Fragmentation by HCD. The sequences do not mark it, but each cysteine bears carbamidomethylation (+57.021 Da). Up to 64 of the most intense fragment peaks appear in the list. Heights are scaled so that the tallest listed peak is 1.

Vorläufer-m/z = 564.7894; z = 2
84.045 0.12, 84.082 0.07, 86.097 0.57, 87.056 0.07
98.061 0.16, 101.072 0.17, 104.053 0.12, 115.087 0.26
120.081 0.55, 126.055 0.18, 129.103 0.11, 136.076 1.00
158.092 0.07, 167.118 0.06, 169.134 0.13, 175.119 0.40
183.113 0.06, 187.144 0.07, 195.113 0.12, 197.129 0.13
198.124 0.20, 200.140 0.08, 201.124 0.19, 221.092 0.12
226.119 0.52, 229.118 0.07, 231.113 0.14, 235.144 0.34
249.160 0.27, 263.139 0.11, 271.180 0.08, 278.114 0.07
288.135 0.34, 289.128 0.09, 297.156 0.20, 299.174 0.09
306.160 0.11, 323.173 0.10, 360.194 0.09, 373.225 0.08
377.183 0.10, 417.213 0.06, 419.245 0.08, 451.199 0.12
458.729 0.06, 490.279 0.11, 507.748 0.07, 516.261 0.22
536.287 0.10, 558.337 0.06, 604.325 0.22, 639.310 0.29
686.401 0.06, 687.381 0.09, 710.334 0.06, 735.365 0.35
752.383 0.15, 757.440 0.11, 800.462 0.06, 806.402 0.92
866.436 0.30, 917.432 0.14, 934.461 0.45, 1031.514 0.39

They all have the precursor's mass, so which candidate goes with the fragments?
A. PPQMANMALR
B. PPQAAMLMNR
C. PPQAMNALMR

Which one? C, PPQAMNALMR.

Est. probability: 99%
Assignments:
y_7: 806.402
L/I immonium: 86.097
y_8: 934.461
y_1: 175.119
y_9: 1031.514
y_6: 735.365
y_5: 604.325
y_9++: 516.261
int. PQA: 297.156
Q immonium: 101.072
y_8-NH3: 917.432
b_2: 195.113
M immonium: 104.053
Q-NH3 immonium: 84.045
y_4: 490.279
y_2: 306.160
b_3: 323.173
b_4-NH3: 377.183
int. NAL: 299.174
y_3: 419.245
y_9-NH3++: 507.748
y_1-NH3: 158.092
N immonium: 87.056
a_2: 167.118
b_7: 710.334